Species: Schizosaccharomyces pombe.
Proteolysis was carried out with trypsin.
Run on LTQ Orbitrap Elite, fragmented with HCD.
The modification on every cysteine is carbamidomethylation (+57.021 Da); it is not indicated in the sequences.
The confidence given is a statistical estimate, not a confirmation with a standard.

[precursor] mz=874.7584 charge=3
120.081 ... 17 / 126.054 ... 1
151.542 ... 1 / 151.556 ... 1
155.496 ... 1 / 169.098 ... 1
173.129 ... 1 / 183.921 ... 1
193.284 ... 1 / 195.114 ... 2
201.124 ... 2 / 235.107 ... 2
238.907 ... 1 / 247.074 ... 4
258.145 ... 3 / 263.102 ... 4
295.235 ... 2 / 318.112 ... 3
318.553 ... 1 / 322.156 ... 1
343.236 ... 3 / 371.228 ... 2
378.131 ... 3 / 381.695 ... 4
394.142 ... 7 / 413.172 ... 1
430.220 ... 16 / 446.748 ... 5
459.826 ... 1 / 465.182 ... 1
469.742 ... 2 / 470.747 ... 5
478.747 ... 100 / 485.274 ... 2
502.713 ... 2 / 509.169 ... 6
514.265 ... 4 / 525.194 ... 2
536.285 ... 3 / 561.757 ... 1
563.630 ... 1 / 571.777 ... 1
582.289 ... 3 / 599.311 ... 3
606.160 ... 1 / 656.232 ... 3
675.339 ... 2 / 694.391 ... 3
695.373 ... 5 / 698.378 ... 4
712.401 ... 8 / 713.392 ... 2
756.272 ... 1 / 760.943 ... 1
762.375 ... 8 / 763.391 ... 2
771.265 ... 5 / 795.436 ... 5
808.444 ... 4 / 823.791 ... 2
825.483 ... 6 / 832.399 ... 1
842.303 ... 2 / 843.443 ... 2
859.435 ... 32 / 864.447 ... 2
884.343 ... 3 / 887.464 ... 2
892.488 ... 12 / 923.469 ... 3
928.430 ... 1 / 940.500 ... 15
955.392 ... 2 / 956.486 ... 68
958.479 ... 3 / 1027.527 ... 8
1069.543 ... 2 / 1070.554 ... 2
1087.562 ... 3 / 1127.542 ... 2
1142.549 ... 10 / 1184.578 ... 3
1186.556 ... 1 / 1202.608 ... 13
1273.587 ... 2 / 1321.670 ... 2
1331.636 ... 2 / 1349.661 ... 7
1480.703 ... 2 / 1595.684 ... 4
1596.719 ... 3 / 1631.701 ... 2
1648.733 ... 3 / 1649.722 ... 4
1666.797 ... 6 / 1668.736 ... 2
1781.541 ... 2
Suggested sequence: SLGINNLLDFDFMDAPPPETLM[Oxidation]R, probability 0.99
Elemental formula: C116H180N28O37S2; Theoretical neutral mass: 2621.2506 Da; Precursor error: +1.1 ppm; Intensity explained: 84%; Bonds covered: 18 of 22; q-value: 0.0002; From protein: Pre-mRNA-splicing factor ATP-dependent RNA helicase-like protein cdc28 (cdc28, Q10752); Location: 788-810; Organism: Schizosaccharomyces pombe; Residues the ladder does not order: S1-L2, P18-E19, T20-L21, M22-R23
Assigned peaks: [(478.747, "y8^2+"), (956.486, "y8"), (859.435, "y7"), (120.081, "imm(F)"), (430.220, "y7^2+"), (940.500, "b9"), (1202.608, "b11"), (892.488, "y8-CH4SO"), (1142.549, "y10"), (712.401, "b7"), (762.375, "y6"), (1027.527, "y9"), (394.142, "internal-DFM"), (1349.661, "b12"), (1666.797, "b15"), (825.483, "b8"), (509.169, "internal-DFMD"), (446.748, "y8-CH4SO^2+"), (795.436, "y7-CH4SO"), (695.373, "b7-NH3"), (1649.722, "b15-NH3"), (263.102, "internal-DF"), (247.074, "internal-MD"), (808.444, "b8-NH3"), (514.265, "y9^2+"), (381.695, "y6^2+"), (698.378, "y6-CH4SO"), (378.131, "internal-DFD"), (582.289, "b6-NH3"), (318.112, "internal-MDA"), (258.145, "b3"), (599.311, "b6"), (536.285, "y4"), (1184.578, "b11-H2O"), (1087.562, "b10"), (923.469, "b9-NH3"), (343.236, "a4"), (694.391, "b7-H2O"), (1273.587, "y11"), (1070.554, "b10-NH3"), (195.114, "internal-PP"), (469.742, "y8-H2O^2+"), (525.194, "internal-DFDF"), (1321.670, "a12"), (201.124, "b2"), (485.274, "b5"), (1480.703, "b13"), (235.107, "internal-DF-CO"), (371.228, "b4"), (173.129, "a2"), (169.098, "internal-AP"), (465.182, "internal-FMDA"), (571.777, "y10^2+"), (322.156, "y2")]